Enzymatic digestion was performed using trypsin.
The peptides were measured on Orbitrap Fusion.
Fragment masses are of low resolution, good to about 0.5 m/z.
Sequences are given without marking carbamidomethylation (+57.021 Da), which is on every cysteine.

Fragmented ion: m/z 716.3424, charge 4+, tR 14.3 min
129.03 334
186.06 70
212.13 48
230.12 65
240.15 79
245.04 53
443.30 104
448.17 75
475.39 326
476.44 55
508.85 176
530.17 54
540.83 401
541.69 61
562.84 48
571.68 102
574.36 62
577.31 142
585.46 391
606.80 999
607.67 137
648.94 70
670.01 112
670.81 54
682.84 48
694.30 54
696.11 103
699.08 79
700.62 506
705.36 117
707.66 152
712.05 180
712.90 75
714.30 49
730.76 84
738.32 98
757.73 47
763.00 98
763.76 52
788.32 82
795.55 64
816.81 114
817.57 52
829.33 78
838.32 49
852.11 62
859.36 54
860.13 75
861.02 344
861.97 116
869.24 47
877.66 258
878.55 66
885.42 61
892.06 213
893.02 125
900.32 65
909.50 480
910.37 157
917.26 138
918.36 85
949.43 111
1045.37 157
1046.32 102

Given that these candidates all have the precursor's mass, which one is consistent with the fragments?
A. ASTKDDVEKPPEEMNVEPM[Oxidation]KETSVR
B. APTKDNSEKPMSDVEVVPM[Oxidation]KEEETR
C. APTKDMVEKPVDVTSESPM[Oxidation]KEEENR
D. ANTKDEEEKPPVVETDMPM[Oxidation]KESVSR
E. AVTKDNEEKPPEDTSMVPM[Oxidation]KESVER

D, i.e. ANTKDEEEKPPVVETDMPM[Oxidation]KESVSR. Ion matches (b and y): 6 for A, 2 for B, 2 for C, 28 for D and 5 for E.

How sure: firm
Matched peaks: b2 at 186.06, y2-NH3 at 245.04, y4 at 448.17, y8²⁺ at 475.39, y13³⁺ at 508.85, b5 at 530.17, y9²⁺ at 540.83, b10²⁺ at 571.68, y5 at 577.31, y16³⁺ at 606.80, b12²⁺ at 670.01, y6 at 705.36, prec-H2O⁴⁺ at 712.05, y13²⁺ or b20³⁺ at 763.00, b7 at 788.32, y21³⁺ at 816.81, y15²⁺ at 861.02, b16²⁺ at 892.06, y16²⁺ at 909.50, b8 at 917.26, b8 13C at 918.36, y8 at 949.43, b9 at 1045.37, b9 13C at 1046.32